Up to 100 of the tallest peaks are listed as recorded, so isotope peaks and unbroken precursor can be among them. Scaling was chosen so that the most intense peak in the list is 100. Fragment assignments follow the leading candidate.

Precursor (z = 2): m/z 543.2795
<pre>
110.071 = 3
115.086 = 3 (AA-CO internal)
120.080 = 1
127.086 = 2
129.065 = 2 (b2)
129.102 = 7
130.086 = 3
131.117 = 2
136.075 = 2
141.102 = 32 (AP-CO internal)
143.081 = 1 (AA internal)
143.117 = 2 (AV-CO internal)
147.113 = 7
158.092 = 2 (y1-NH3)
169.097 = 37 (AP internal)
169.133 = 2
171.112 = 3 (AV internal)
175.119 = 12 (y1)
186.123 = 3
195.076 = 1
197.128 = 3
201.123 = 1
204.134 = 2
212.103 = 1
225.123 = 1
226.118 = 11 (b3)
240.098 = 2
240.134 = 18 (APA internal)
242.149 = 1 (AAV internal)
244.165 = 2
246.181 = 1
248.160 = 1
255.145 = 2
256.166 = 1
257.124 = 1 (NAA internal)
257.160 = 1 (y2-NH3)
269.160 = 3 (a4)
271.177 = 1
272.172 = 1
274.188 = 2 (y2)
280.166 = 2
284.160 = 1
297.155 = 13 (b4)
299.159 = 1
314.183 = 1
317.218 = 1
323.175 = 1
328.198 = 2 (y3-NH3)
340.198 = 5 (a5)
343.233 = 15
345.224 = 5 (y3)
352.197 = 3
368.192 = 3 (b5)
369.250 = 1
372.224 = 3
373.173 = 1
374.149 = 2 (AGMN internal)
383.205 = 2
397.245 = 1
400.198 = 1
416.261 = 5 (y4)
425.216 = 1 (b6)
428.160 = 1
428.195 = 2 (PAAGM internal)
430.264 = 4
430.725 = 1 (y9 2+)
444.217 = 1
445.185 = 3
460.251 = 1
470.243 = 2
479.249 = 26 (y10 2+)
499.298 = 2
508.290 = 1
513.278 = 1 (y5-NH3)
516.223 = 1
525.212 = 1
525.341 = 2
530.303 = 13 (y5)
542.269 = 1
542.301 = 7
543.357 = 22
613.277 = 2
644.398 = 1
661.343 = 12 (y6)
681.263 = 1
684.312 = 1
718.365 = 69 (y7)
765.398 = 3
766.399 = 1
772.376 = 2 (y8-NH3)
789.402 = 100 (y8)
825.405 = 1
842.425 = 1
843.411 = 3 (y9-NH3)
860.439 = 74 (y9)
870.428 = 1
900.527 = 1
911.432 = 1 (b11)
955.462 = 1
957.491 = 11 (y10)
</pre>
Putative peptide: GAPAAGMNAAVR
Confidence in the match: very high, 99%
PTMs: none | Elemental formula: C44H76N16O14S | Backbone bonds with an ion: 10 of 11 | Observed mass: 1084.544 Da

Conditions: Taxon: Homo sapiens. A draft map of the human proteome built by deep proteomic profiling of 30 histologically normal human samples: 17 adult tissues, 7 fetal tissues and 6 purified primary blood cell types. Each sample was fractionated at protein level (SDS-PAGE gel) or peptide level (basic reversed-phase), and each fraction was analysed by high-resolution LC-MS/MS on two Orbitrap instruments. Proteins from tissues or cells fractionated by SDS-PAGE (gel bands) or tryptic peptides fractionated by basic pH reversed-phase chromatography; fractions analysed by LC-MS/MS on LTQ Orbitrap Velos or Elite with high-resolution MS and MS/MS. Recorded for this sample: clinical group: histologically normal; time: adult; material: B cells; extract: basic reversed-phase peptide fractionation; method: basic reversed-phase fractionation, LTQ Orbitrap Elite; fraction: 19. Method used for fragmentation: HCD.